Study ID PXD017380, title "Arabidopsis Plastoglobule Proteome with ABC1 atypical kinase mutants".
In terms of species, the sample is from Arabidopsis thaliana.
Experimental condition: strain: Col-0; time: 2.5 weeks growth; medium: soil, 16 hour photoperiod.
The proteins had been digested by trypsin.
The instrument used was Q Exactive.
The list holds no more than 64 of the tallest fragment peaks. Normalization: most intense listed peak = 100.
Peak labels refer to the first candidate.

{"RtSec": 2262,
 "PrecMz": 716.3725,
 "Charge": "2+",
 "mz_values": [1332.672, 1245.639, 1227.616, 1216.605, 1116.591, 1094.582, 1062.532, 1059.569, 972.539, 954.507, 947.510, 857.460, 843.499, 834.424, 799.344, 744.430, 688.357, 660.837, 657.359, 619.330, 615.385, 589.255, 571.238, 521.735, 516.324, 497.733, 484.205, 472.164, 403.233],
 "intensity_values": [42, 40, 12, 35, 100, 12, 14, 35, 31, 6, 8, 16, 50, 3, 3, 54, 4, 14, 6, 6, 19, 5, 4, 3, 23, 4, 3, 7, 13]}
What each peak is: y3+ (403.23), y4+ (516.32), b6-H2O+ (571.24), b6+ (589.26), y5+ (615.39), y6+ (744.43), b8-H2O+ (799.34), y7+ (843.50), y8+ (972.54), y9+ (1059.57), y10+ (1116.59), y11-H2O+ (1227.62), y11+ (1245.64), y12+ (1332.67)
Proposed sequence: VSEGSEVEVLLDR
Match probability: 0.99
Modified residues: none
Share of listed intensity explained: 75%
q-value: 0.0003
Measured neutral mass: 1430.730 Da